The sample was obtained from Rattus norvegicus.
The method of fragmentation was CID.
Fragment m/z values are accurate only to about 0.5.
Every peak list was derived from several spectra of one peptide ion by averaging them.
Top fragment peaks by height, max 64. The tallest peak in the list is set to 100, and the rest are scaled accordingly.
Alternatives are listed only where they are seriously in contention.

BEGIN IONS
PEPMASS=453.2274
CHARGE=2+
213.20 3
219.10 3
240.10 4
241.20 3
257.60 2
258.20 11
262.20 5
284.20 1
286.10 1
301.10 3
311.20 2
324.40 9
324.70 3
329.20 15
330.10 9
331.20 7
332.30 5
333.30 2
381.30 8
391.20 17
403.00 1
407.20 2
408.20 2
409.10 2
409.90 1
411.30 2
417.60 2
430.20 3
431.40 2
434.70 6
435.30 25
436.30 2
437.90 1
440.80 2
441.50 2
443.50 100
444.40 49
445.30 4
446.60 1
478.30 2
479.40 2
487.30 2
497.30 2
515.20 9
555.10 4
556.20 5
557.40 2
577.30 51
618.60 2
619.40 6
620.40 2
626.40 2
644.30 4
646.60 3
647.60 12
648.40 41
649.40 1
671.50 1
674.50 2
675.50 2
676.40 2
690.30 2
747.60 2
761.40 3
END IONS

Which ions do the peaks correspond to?
262.20 y2 | 391.20 y3 | 577.30 y4 | 648.40 y5 | 324.70 y5^2+ | 761.40 y6 | 381.30 y6^2+ | 258.20 b3 | 329.20 b4 | 515.20 b5 | 644.30 b6 | 240.10 b3-H2O | 497.30 b5-H2O | 649.40 y5 iso1

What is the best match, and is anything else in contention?
SGLAWESR
Match probability: 99%

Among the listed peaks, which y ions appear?
y2, y3, y4, y5 and y6.

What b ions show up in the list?
b3, b4, b5 and b6.

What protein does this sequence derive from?
Chondroitin sulfate proteoglycan 5 (Cspg5, Q9ERQ6), residues 48 to 55.